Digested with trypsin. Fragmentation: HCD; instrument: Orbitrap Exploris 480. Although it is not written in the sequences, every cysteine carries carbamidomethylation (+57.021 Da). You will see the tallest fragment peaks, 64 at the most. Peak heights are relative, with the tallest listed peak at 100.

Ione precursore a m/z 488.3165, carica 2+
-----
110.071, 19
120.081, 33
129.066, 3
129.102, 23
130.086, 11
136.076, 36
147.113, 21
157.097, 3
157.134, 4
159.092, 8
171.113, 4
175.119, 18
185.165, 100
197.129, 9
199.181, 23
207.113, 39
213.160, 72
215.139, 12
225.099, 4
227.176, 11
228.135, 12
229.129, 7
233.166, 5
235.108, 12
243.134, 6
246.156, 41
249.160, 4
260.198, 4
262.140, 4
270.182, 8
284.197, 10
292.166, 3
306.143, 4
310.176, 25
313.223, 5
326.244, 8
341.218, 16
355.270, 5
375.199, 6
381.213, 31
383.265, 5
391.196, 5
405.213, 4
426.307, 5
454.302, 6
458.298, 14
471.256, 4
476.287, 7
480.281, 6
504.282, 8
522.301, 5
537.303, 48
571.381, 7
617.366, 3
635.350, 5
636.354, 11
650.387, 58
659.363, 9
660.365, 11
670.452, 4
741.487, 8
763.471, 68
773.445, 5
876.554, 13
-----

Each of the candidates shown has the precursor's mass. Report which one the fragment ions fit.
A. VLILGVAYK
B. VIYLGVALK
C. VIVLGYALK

It is A, VLILGVAYK.

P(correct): 0.99
Peaks accounted for: 147.113 (y1+); 310.176 (y2+); 381.213 (y3+); 480.281 (y4+); 537.303 (y5+); 650.387 (y6+); 763.471 (y7+); 876.554 (y8+); 213.160 (b2+); 326.244 (b3+); 129.102 (y1-H2O+); 130.086 (y1-NH3+); 292.166 (y2-H2O+); 185.165 (a2+); 157.097 (int(GV)); 171.113 (int(LG)); 199.181 (int(LI-CO)); 207.113 (int(AY-CO)); 227.176 (int(LI)); 228.135 (int(GVA)); 235.108 (int(AY)); 270.182 (int(LGV)); 284.197 (int(ILG)); 341.218 (int(LGVA)); 383.265 (int(ILGV)); 391.196 (int(GVAY)); 136.076 (imm Y)